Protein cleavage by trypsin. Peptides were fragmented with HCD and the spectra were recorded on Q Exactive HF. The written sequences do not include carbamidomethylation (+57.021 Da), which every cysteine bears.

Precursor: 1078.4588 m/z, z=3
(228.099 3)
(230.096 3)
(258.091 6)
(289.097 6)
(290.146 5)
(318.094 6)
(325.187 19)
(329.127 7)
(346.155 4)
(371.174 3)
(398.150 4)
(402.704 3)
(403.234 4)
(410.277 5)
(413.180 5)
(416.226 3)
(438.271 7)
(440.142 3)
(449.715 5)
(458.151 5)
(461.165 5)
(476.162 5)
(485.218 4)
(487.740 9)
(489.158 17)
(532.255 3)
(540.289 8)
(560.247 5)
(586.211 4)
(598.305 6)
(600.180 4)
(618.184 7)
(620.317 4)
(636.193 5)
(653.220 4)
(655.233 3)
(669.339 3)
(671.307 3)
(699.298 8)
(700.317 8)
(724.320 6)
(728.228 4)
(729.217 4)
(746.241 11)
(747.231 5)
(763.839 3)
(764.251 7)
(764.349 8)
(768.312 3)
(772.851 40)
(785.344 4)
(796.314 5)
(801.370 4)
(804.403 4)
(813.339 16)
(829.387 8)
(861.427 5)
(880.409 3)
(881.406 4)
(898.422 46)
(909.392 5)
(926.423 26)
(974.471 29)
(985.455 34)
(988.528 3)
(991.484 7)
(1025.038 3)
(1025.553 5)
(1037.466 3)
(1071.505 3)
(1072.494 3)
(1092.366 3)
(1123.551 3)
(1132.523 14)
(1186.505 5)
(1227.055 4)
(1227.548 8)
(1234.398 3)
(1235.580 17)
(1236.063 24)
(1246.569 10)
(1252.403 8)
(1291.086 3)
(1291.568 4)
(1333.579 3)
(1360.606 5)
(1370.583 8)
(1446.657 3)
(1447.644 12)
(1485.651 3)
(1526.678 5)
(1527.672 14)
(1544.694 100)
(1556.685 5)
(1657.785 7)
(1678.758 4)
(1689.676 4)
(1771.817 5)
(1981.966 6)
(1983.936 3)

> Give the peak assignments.
m/z 290.146: y2
m/z 403.234: y3
m/z 540.289: y4
m/z 700.317: y5
m/z 801.370: y6
m/z 898.422: y7
m/z 449.715: y7 2+
m/z 985.455: y8
m/z 1132.523: y9
m/z 1246.569: y10
m/z 1360.606: y11
m/z 1447.644: y12
m/z 724.320: y12 2+
m/z 1544.694: y13
m/z 772.851: y13 2+
m/z 1657.785: y14
m/z 829.387: y14 2+
m/z 1771.817: y15
m/z 1981.966: y17
m/z 991.484: y17 2+
m/z 1071.505: y18 2+
m/z 476.162: b5
m/z 636.193: b6
m/z 764.251: b7
m/z 1092.366: b10
m/z 1252.403: b11
m/z 1689.676: b15
m/z 880.409: y7-H2O
m/z 881.406: y7-NH3
m/z 1526.678: y13-H2O
m/z 1527.672: y13-NH3
m/z 763.839: y13-H2O 2+
m/z 764.349: y13-NH3 2+
m/z 1227.055: y21-NH3 2+
m/z 1291.086: y22-NH3 2+
m/z 1370.583: y23-H2O 2+
m/z 228.099: b3-H2O
m/z 458.151: b5-H2O
m/z 618.184: b6-H2O
m/z 746.241: b7-H2O
m/z 747.231: b7-NH3
m/z 1234.398: b11-H2O
m/z 230.096: internal PC-CO
m/z 258.091: internal PC
m/z 289.097: internal CQ
m/z 318.094: internal SDD
m/z 325.187: internal PLN
m/z 329.127: internal PCA
m/z 371.174: internal CPL
m/z 413.180: internal PSNN
m/z 438.271: internal PLNI
m/z 485.218: internal CPLN
m/z 489.158: internal PCAC
m/z 560.247: internal PSNNF
m/z 586.211: internal PCACP
m/z 699.298: internal PCACPL
m/z 1227.548: y21-NH3 2+ iso1

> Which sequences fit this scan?
GTSDDCQPCACPLNIPSNNFSPTCHLDR
Confidence: 0.99

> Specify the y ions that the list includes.
y2, y3, y4, y5, y6, y7, y8, y9, y10, y11, y12, y13, y14, y15, y17 and y18.

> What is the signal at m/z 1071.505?
Ion: y18 2+. m/z: 1071.505. Corresponds to the last 18 residues (CPLNIPSNNFSPTCHLDR), charge 2+.